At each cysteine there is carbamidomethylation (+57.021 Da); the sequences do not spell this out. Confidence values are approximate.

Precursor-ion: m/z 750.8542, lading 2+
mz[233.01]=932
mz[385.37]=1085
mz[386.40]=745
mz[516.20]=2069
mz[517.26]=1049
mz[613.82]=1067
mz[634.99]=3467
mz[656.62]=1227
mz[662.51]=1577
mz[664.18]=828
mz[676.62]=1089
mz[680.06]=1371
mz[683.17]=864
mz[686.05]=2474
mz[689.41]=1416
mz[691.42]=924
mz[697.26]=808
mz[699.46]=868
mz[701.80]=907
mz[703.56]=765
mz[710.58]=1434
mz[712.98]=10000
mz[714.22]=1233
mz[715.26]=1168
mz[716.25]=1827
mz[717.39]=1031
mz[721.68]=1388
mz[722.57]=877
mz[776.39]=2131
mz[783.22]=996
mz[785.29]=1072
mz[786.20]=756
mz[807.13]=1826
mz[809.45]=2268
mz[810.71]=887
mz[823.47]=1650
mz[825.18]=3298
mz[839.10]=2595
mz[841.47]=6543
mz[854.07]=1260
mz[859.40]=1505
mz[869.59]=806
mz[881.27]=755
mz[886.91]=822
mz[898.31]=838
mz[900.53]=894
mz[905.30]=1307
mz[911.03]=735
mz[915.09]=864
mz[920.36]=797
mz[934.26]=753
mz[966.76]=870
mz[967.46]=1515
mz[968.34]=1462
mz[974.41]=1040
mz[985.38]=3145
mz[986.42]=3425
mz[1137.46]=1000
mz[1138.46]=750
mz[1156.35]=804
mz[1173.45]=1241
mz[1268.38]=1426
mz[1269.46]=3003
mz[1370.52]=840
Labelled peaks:
* 233.01 = y2
* 785.29 = y6
* 898.31 = y7
* 985.38 = y8
* 1173.45 = y10
* 385.37 = b4
* 516.20 = b5
* 716.25 = b7
* 974.41 = b9
* 1137.46 = b10
* 1268.38 = b11
* 881.27 = y7-NH3
* 967.46 = y8-H2O
* 717.39 = b7 M+1
* 1138.46 = b10 M+1
Possible sequences:
1. DVLGMSLEEYMTL - 0.90
Mods: none | Error: +3.4 ppm | Explained intensity: 20% | From protein: Homoserine kinase (thr1, O43056) | Residues: 20-32 | Taxon: Schizosaccharomyces pombe | Measured neutral mass: 1499.694 Da

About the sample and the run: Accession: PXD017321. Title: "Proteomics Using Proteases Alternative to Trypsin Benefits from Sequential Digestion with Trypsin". Organism(s): Schizosaccharomyces pombe OY26. The sample: strain: oy26; material: whole cell lysate; extract: in-gel digest with AspN. Digestion was done with Asp-N. MS instrument: LTQ Orbitrap Elite | fragmentation: CID. Expect fragment mass errors of up to 0.5 m/z.